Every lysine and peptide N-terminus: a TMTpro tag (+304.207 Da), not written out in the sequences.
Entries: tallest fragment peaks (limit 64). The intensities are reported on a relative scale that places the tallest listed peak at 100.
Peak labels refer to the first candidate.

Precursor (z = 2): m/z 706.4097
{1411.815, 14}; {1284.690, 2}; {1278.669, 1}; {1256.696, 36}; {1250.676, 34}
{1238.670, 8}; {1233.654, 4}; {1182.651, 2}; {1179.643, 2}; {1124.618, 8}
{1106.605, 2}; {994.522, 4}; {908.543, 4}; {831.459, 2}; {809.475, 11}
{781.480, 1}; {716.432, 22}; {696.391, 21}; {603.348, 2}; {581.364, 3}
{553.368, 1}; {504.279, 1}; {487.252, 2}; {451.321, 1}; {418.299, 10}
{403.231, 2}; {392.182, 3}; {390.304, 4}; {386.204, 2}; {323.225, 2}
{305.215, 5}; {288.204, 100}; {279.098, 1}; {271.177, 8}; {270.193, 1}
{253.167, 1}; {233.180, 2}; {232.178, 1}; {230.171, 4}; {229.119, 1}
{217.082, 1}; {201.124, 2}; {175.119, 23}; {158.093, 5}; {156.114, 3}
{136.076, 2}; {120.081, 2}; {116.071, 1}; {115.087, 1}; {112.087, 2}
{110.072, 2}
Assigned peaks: y1 +R = 175.119; y2 +L = 288.204; y3 +D = 403.231; y4 +T = 504.279; y5 +V = 603.348; y6 +I = 716.432; y7 +D = 831.459; y8 +Y = 994.522; b1 +L = 418.299; b2 +Y = 581.364; b3 +D = 696.391; b4 +I = 809.475; b5 +V = 908.543; b7 +TD = 1124.618; y1-17 = 158.093; y2-18 = 270.193; y2-17 = 271.177; y3-17 = 386.204; y4-17 = 487.252; b7-18 = 1106.605; a1 = 390.304; a2 = 553.368; a4 = 781.480; precursor = 1411.815; internal-VT = 201.124; internal-TD = 217.082; internal-DI = 229.119; internal-YD = 279.098; internal-YDI = 392.182; immonium R-17 = 112.087; immonium Y = 136.076; whole tag = 305.215
Peptide matches:
1. LYDIVTDLR (prob. 0.99)
Modified residues: only the fixed ones
Error: +0.4 ppm
Protein match: D-2-hydroxyglutarate dehydrogenase, mitochondrial (D2HGDH, Q8N465)
Protein positions: 411-419
Protein's organism: Homo sapiens
Observed mass: 1410.805 Da
Residues the ladder does not order: none

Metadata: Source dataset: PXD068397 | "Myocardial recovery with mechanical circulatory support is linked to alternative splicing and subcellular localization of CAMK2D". The biological source of the sample is Homo sapiens. Proteins were cut into peptides with trypsin. MS instrument: Q Exactive HF-X. Where isotope peaks gave a fragment's charge, it was converted to its singly charged m/z.